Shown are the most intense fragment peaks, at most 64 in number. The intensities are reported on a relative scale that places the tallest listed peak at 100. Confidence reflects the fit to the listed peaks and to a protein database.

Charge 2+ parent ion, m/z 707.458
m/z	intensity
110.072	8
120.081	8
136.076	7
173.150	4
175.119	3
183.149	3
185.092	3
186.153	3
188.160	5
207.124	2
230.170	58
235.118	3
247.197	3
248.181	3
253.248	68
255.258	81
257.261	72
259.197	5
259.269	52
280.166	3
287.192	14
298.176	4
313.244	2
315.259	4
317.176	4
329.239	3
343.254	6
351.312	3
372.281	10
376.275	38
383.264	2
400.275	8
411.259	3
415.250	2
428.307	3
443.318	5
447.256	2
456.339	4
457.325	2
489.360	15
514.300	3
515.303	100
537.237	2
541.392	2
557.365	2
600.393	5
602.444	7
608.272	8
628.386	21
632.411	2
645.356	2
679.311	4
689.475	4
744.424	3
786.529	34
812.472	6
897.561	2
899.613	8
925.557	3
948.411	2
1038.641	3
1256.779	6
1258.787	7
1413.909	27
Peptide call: [TMT6plex]-GIDIPSLLK[TMT6plex]
Confidence: 80%
Lower-ranked matches: [TMT6plex]-GLDIPSLLK[TMT6plex], 20%
Measured neutral mass: 1412.901 Da
Fragment assignments, assuming the first:
b3 515.303
whole tag 230.170
y1 376.275
y5 786.529
p 1413.909
b4 628.386
y2 489.360
b1 287.192
a2 372.281
y6 899.613
b2 400.275
y3 602.444
b6 812.472
a1 259.197
a4 600.393
int. IPS 298.176
y4 689.475
int. IPS-H2O 280.166
b8 1038.641
b7 925.557
int. IPSL 411.259
a7 897.561

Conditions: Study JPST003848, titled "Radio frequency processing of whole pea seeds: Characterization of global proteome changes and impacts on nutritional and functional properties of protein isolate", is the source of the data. The sample originates from Lathyrus oleraceus subsp. oleraceus. The sample: material: seed protein isolate. Digestion protease: trypsin. Instrument = Q Exactive.